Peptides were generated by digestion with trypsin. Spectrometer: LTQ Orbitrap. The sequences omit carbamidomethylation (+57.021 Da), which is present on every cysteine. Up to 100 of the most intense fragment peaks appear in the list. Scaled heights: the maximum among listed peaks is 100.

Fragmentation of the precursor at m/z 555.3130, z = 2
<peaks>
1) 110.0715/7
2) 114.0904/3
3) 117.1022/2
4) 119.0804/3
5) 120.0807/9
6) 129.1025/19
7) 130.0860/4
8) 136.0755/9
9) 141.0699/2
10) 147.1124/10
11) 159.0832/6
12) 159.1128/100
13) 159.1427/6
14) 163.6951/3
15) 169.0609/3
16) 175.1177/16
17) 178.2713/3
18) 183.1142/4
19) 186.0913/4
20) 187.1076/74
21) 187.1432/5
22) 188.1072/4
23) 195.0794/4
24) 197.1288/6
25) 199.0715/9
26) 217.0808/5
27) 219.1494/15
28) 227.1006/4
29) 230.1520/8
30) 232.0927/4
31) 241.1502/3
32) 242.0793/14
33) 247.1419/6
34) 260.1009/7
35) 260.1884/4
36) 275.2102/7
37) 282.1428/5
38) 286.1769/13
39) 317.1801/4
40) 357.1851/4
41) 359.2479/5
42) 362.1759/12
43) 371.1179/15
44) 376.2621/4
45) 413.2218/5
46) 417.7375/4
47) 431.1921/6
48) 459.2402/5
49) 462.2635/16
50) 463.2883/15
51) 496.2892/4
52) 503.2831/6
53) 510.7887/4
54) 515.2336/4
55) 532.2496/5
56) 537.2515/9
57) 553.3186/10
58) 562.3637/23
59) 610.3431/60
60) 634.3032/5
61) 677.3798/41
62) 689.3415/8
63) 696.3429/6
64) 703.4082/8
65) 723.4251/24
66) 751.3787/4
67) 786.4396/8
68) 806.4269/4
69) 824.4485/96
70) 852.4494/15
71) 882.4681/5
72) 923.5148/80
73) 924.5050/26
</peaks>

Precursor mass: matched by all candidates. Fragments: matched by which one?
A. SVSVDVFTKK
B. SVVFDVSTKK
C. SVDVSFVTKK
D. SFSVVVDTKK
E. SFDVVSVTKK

SVVFDVSTKK, labeled B.

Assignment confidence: very high
Fragment annotation: y1 147.1124, y2 275.2102, y3 376.2621, y4 463.2883, y5 562.3637, y6 677.3798, y7 824.4485, y8 923.5148, y8^2 462.2635, b2 187.1076, b3 286.1769, y1-H2O 129.1025, y1-NH3 130.0860, y7-H2O 806.4269, y9-NH3^2 503.2831, a2 159.1128, int(VF-CO) 219.1494, int(TK) 230.1520, int(VF) 247.1419, int(STK) 317.1801, imm(F) 120.0807